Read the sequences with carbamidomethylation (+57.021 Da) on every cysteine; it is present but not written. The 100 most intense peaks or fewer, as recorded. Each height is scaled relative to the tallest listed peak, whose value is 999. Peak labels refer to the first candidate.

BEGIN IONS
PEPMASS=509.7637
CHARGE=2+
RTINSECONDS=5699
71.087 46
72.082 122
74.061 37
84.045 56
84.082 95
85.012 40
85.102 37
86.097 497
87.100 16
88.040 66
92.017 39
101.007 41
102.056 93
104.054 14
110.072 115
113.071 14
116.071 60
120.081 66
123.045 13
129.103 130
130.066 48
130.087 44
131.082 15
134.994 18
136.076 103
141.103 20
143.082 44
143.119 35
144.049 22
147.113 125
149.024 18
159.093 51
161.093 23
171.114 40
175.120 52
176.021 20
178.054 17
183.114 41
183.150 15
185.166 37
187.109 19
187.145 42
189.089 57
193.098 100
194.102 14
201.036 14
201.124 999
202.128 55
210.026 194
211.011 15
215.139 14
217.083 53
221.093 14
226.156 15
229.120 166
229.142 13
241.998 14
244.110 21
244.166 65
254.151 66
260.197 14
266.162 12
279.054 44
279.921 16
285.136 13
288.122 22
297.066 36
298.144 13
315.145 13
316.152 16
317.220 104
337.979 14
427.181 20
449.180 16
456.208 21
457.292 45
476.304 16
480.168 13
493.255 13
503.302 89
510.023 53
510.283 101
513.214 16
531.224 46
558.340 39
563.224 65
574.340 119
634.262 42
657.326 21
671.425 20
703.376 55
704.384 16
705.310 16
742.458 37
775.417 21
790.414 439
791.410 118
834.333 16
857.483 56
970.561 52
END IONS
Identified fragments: {"147.113": "y1 +K", "260.197": "y2 +I", "317.220": "y3 +G", "503.302": "y4 +W", "574.340": "y5 +A", "703.376": "y6 +E", "790.414": "y7 +S", "229.120": "b2 +DL", "316.152": "b3 +S", "129.103": "y1-H2O", "130.087": "y1-NH3", "298.144": "b3-H2O", "427.181": "b4-H2O", "88.040": "a1", "201.124": "a2", "143.119": "internal GI-CO", "171.114": "internal GI", "217.083": "internal SE", "244.110": "internal WG", "288.122": "internal SEA", "315.145": "internal AWG", "84.045": "E-H2O immonium", "84.082": "K-NH3 immonium", "86.097": "L/I immonium", "102.056": "E immonium", "159.093": "W immonium", "87.100": "L/I immonium isotope", "202.128": "a2 isotope", "704.384": "y6 isotope", "791.410": "y7 isotope"}
Hits:
* DLSEAWGIK (confident, 99%)
Elemental formula: C46H71N11O15 | Calculated monoisotopic mass: 1017.5131 Da | Backbone bonds with an ion: 7 of 8 | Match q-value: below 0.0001 | Measured neutral mass: 1017.513 Da
Likely interfering peptide: STGTLVLDALTPGKR, charge 3, m/z 510.29; its peaks: y1 175.120, b2 189.089, y4 457.292, y5 558.340, y6 671.425, y7 742.458, y8 857.483

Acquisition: Protease for the digest: trypsin. The data come from Q Exactive.